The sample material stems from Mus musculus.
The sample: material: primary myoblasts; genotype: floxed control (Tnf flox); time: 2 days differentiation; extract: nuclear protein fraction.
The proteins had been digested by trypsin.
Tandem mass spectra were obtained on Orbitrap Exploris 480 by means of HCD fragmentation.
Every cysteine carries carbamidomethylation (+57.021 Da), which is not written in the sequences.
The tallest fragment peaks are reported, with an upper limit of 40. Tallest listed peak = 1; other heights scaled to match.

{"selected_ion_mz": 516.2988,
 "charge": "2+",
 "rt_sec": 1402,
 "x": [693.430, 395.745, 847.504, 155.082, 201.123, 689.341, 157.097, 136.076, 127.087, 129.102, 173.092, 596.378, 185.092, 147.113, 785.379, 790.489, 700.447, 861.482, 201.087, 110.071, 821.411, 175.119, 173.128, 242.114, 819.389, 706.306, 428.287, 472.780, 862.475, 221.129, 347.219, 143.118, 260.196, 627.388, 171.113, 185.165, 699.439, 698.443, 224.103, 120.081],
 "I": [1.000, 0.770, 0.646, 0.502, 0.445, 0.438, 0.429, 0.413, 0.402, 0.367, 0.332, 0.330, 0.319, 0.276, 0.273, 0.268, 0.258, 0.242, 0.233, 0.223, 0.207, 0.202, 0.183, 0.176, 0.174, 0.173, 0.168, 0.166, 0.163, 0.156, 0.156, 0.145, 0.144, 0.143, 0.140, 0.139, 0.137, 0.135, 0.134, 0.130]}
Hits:
  SPGPPPPVGVK	very high
PTMs: none
Calculated mass: 1030.5811 Da
Mass error: +1.9 ppm
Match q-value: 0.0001
Neutral mass: 1030.583 Da
Stretches of unproven order: P6-V10
Peak assignments: 693.430 y7, 395.745 y8²⁺, 847.504 y9, 155.082 internal PG, 157.097 a2, 127.087 internal PG-CO, 129.102 y1-H2O, 596.378 y6, 185.092 b2, 147.113 y1, 790.489 y8, 242.114 b3, 472.780 y10²⁺, 347.219 y7²⁺, 224.103 b3-H2O